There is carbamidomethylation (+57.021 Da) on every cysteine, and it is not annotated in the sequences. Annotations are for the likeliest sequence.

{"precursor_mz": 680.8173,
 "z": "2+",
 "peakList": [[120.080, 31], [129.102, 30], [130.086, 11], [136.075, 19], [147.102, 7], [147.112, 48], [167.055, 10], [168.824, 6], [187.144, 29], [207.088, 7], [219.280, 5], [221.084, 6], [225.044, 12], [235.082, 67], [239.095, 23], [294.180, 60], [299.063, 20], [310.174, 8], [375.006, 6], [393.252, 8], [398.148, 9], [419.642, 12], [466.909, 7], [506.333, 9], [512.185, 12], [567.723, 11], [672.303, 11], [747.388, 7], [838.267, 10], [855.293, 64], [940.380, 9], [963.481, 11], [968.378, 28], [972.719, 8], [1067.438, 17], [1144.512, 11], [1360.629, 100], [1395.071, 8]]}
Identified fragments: {"y1 +K": 147.112, "y2 +F": 294.180, "y3 +V": 393.252, "y4 +I": 506.333, "y8": 963.481, "b2 +D[Dehydrated]H": 235.082, "b3 +Y": 398.148, "b4 +N": 512.185, "b7 +NND": 855.293, "b8 +I": 968.378, "b9 +V": 1067.438, "y1-H2O": 129.102, "y1-NH3": 130.086, "b7-NH3": 838.267, "b7-NH3²⁺": 419.642, "a2": 207.088, "a8": 940.380, "precursor-NH3²⁺": 672.303, "precursor": 1360.629, "F immonium": 120.080, "Y immonium": 136.075}
Peptide matches: {"D[Dehydrated]HYNNNDIVFK": 0.90}
Molecular formula: C61H85N17O19; Calculated mass: 1359.6208 Da; Precursor error: -0.5 ppm; Explained intensity: 76%; Backbone bonds with an ion: 7 of 10; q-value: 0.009; From protein: Conserved repeat domain protein (Fjoh_3952, A5FCV7); Precursor neutral mass: 1359.620 Da

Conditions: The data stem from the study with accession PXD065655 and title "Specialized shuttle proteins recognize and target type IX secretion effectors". Organism: Flavobacterium johnsoniae. Conditions of this sample: strain: CJ1827 (streptomycin-resistant derivative of ATCC 17061); material: cell lysate; medium: Casitone Yeast Extract (CYE); extract: anti-GFP co-immunoprecipitation after DSSO cross-linking. Protein cleavage by trypsin. Data were collected on Q Exactive Plus. Fragment peaks have been charge-reduced to 1+ wherever their charge could be determined.